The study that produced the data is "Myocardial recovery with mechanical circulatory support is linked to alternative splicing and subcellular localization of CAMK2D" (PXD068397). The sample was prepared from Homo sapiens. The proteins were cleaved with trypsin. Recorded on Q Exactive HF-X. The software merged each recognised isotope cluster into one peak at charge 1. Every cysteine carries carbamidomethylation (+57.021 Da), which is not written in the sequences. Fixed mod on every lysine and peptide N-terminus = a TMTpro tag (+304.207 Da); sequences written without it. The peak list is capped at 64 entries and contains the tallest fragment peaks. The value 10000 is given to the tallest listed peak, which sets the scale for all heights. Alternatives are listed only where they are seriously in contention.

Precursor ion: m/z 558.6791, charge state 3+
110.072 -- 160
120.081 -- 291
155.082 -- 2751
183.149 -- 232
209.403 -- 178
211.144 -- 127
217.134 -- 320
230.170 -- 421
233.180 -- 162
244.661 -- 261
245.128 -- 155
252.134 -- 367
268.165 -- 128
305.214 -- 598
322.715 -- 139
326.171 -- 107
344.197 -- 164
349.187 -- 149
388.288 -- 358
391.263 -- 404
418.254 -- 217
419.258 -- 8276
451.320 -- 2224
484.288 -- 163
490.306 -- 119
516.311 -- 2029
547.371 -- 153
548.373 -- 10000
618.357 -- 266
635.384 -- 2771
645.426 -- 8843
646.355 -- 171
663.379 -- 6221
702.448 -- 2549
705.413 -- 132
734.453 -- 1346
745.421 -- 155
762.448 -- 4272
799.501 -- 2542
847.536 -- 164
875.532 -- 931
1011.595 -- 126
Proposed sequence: NPFVLPGPPK (prob. 99%)
Formula: C68[13C]14H130N14[15N]4O18
Calculated monoisotopic mass: 1673.0162 Da
Mass error: -0.4 ppm
Share of listed intensity explained: 95%
Source protein: Titin (TTN, Q8WZ42)
Protein's organism: Homo sapiens
Neutral mass: 1673.015 Da
Order not shown by the fragments: none
Fragment matches:
- 120.081: Imm-F
- 155.082: int PG
- 183.149: int LP-CO
- 211.144: int LP
- 217.134: int PF-CO
- 245.128: int PF
- 252.134: int PGP
- 268.165: int LPG
- 305.214: intact tag
- 344.197: int PFV
- 349.187: int PGPP
- 391.263: a1
- 419.258: b1
- 451.320: y1
- 516.311: b2
- 548.373: y2
- 635.384: a3
- 645.426: y3
- 646.355: b3-NH3
- 663.379: b3
- 702.448: y4
- 734.453: a4
- 745.421: b4-NH3
- 762.448: b4
- 799.501: y5
- 847.536: a5
- 875.532: b5
- 1011.595: b7-H2O